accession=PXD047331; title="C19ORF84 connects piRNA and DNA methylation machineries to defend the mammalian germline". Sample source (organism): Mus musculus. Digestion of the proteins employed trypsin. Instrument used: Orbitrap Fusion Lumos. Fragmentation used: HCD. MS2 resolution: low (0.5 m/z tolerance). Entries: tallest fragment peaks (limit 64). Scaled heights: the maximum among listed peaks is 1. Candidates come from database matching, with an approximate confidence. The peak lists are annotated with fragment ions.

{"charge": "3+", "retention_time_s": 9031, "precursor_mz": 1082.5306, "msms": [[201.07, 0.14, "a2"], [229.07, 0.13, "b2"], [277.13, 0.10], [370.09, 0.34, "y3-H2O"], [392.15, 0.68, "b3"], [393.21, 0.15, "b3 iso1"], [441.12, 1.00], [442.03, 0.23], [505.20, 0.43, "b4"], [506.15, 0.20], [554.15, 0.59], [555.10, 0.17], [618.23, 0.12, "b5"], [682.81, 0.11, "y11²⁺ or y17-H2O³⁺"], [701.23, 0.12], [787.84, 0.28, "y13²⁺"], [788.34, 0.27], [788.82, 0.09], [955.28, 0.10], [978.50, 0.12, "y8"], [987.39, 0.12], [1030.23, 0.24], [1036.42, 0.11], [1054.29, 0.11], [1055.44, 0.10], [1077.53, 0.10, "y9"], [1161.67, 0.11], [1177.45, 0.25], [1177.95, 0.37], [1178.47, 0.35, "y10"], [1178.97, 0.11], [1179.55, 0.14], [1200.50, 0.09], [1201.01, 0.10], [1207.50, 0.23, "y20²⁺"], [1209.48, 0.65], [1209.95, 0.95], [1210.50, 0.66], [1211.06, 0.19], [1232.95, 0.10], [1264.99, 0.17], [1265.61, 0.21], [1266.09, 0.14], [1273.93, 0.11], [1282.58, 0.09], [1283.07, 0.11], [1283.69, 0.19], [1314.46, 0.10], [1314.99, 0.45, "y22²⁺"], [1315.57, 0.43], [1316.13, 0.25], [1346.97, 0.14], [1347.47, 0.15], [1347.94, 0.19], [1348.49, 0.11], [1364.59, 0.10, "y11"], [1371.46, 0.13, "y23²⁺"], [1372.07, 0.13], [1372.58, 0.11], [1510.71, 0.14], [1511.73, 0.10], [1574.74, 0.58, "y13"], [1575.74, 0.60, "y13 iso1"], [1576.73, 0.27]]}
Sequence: DLYLISQM(+15.99)DSDQFVPIWTVANM(+15.99)EEIKK, probability 90%
Modified residues: oxidation on M8 and oxidation on M22; Formula: C145H225N33O47S2; Explained intensity: 33%; Backbone bonds with an ion: 10 of 26; From protein: La-related protein 4 (Larp4, Q8BWW4); Protein positions: 135-161; Measured neutral mass: 3244.570 Da